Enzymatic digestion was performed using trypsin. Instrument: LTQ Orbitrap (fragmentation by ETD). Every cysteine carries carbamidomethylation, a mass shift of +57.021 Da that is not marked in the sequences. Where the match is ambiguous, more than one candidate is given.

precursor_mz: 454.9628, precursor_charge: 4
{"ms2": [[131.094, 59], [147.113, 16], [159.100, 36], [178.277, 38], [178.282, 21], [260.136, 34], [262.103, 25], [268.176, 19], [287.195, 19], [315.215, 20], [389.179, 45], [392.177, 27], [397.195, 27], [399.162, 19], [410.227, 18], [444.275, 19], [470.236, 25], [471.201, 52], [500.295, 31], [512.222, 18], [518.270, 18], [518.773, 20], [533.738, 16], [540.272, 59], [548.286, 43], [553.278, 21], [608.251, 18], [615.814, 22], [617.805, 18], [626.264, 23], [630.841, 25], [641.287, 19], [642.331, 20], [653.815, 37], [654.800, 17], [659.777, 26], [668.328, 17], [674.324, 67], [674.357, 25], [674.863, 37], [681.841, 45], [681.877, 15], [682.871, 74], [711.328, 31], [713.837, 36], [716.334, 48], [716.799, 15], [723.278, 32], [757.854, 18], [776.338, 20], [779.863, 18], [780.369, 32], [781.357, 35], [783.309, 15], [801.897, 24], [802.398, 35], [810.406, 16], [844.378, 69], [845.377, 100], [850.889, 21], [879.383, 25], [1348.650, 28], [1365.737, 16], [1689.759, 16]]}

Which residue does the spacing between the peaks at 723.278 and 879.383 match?
A gap of 156.105 fits arginine (R), residue mass 156.101.

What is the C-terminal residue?
Lysine, written K.

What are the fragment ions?
147.113 → y1 +K
131.094 → z1 +K
260.136 → z2 +E
397.195 → z3 +H
512.222 → z4 +D
626.264 → z5 +N
470.236 → z8(2+) +LLS
548.286 → z9(2+) +R
713.837 → z12(2+) +DTD
392.177 → c4
608.251 → c6 +DT
723.278 → c7 +D
879.383 → c8 +R
553.278 → c10(2+) +LL
653.815 → c12(2+) +SN
711.328 → c13(2+) +D
779.863 → c14(2+) +H
844.378 → c15(2+) +E
780.369 → c14(2+)+i

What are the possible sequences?
TEGSDTDRLLSNDHEK, very high